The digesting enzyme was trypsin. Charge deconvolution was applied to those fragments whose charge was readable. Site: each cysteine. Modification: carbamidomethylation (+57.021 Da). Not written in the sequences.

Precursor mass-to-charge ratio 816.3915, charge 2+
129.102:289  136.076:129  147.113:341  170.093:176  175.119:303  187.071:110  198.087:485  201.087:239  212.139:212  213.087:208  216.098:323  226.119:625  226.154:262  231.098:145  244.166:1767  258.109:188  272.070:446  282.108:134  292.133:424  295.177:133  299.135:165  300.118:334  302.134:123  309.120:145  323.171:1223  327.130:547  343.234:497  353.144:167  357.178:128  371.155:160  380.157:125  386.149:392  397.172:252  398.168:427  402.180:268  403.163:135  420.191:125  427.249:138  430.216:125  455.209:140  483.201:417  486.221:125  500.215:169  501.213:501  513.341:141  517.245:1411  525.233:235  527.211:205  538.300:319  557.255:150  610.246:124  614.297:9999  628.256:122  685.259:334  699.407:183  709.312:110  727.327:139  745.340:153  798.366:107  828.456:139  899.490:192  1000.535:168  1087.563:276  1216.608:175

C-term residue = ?
Lysine (K).

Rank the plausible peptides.
GGTEAESTAEGEAVVPK - near certain, 99%

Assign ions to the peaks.
mz,ion
129.102,y1-H2O
147.113,y1
198.087,b3-H2O
216.098,b3
226.154,y2-H2O
244.166,y2
258.109,int AEG
302.134,int TEA
327.130,b4-H2O
343.234,y3
357.178,int GEAV
398.168,b5-H2O
513.341,y5
527.211,b6-H2O
699.407,y7
828.456,y8
899.490,y9
1000.535,y10
1087.563,y11
1216.608,y12

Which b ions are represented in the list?
b3.